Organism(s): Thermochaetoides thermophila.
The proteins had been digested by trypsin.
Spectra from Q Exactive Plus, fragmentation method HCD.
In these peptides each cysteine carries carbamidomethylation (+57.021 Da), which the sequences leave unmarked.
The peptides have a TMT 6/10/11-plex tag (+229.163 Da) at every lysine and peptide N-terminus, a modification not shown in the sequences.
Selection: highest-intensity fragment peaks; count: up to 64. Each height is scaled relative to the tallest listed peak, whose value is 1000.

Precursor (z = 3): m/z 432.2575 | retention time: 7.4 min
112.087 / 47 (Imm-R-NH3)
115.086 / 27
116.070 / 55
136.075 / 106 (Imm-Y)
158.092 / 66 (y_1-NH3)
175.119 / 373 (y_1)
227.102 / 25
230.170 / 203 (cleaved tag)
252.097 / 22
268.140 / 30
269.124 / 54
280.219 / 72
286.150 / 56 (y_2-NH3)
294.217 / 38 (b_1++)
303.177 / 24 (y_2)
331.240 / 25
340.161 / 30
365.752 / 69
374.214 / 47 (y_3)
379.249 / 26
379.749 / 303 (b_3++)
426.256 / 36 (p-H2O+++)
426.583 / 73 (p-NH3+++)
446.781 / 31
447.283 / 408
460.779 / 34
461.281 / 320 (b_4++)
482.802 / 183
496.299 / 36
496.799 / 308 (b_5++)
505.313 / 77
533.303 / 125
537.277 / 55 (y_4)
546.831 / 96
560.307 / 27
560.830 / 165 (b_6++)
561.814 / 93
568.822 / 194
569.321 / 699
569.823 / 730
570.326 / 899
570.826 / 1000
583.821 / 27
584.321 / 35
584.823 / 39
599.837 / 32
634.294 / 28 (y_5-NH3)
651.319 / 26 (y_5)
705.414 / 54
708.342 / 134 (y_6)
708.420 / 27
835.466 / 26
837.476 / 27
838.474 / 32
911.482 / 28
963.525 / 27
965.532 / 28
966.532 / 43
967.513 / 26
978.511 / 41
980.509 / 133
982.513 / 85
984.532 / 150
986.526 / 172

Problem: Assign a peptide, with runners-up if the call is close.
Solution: KGNYAQR - 99%